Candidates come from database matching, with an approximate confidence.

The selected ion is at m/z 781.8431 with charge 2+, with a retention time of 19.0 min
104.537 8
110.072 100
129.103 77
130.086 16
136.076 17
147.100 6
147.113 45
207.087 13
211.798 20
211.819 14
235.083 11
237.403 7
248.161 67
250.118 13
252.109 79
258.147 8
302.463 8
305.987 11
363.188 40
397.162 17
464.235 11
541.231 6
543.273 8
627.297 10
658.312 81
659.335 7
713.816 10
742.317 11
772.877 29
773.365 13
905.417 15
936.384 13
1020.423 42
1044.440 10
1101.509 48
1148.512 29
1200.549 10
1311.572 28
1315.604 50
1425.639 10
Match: HNYKN[+0.9840]YDYTSEK
Probability: 90%
Could also be: none in contention
Modified residues: deamidation on N5; Chemical formula: C69H95N17O25; Calculated monoisotopic mass: 1561.6685 Da; Precursor mass error: +2.0 ppm; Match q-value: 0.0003
Interpreted peaks:
104.537 8 unassigned
110.072 100 imm H
129.103 77 y1-H2O
130.086 16 y1-NH3
136.076 17 imm Y
147.100 6 unassigned
147.113 45 y1
207.087 13 unassigned
211.798 20 unassigned
211.819 14 unassigned
235.083 11 b2-NH3
237.403 7 unassigned
248.161 67 unassigned
250.118 13 unassigned
252.109 79 b2
258.147 8 y2-H2O
302.463 8 unassigned
305.987 11 unassigned
363.188 40 y3
397.162 17 b3-H2O
464.235 11 y4
541.231 6 unassigned
543.273 8 b4
627.297 10 y5
658.312 81 unassigned
659.335 7 unassigned
713.816 10 unassigned
742.317 11 y6
772.877 29 unassigned
773.365 13 unassigned
905.417 15 unassigned
936.384 13 b7
1020.423 42 y8
1044.440 10 unassigned
1101.509 48 unassigned
1148.512 29 y9
1200.549 10 unassigned
1311.572 28 y10
1315.604 50 unassigned
1425.639 10 unassigned

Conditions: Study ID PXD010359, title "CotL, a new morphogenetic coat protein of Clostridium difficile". Source species: Clostridioides difficile 630. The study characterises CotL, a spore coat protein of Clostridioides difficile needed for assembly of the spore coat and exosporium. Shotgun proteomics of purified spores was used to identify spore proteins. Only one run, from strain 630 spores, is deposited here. Recorded for this sample: strain: 630; material: spores; extract: total spore proteins, urea 8 M. Peptides were produced with trypsin as the protease. Instrument: Q Exactive HF; fragmentation: HCD.